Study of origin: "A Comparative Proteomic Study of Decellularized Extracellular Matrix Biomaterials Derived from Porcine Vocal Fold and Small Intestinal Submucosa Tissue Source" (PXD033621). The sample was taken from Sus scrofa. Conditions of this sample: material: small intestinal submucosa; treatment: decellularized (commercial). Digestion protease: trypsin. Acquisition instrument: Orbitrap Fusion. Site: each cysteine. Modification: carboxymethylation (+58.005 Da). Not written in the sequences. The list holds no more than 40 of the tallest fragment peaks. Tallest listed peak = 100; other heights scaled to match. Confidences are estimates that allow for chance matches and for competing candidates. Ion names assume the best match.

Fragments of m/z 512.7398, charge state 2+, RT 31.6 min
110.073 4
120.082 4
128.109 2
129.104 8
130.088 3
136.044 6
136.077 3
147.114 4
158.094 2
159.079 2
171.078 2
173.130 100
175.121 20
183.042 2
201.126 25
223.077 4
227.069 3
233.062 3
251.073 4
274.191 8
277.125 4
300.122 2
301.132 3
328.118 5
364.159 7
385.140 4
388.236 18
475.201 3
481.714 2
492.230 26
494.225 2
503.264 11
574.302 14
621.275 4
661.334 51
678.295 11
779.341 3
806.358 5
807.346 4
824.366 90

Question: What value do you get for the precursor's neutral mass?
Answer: That works out to 1023.465 Da: (m/z − 1.00728) × 2.

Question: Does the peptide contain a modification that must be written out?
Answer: Yes, modified as follows: dioxidation on M3.

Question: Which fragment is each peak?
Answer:
- 175.121: y1
- 274.191: y2
- 388.236: y3
- 503.264: y4
- 574.302: y5
- 661.334: y6
- 824.366: y7
- 201.126: b2
- 364.159: b3
- 158.094: y1-NH3
- 806.358: y7-H2O
- 807.346: y7-NH3
- 173.130: a2
- 159.079: internal SA
- 223.077: internal M[+31.9898]S-CO
- 233.062: internal M[+31.9898]S-H2O
- 251.073: internal M[+31.9898]S
- 277.125: internal LM[+31.9898]

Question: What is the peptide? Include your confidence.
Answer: SLM[+31.9898]SADNVR, 90%

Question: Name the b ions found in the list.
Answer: b2 and b3.

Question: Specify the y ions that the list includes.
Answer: y1, y2, y3, y4, y5, y6 and y7.